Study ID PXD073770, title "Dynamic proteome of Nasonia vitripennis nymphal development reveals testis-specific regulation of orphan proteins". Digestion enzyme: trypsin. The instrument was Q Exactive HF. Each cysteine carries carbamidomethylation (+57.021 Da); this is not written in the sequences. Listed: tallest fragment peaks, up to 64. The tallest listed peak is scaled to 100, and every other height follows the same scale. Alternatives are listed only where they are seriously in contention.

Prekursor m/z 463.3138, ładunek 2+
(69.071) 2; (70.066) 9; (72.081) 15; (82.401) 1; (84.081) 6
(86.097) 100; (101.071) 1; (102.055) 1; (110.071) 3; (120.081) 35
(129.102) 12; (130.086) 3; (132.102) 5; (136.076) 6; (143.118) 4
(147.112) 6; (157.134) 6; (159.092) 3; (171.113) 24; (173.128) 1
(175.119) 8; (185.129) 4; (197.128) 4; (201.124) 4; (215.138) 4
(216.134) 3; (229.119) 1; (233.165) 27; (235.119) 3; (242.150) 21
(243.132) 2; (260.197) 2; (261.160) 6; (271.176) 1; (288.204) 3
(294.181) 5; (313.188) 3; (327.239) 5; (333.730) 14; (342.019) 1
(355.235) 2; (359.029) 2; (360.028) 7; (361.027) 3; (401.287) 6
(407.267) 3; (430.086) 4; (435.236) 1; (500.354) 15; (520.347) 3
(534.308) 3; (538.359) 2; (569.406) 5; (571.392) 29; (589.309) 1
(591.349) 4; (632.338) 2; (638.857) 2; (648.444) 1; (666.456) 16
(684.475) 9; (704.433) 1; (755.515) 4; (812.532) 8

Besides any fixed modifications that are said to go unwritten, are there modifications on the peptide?
No modification to report.

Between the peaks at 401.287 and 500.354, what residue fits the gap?
It works out to 99.067, which fits valine (V) (residue mass 99.068).

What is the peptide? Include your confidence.
1. LGALAVLIR (confident)

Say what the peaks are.
  175.119 y1
  288.204 y2
  401.287 y3
  500.354 y4
  571.392 y5
  684.475 y6
  755.515 y7
  812.532 y8
  171.113 b2
  242.150 b3
  355.235 b4
  271.176 y2-NH3
  143.118 a2
  327.239 a4
  157.134 internal-AL-CO
  185.129 internal-AL
  313.188 internal-GALA
  72.081 imm(V)
  86.097 imm(L/I)

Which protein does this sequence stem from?
Carboxypeptidase Q (A0A7M7Q179), residues 497 to 505.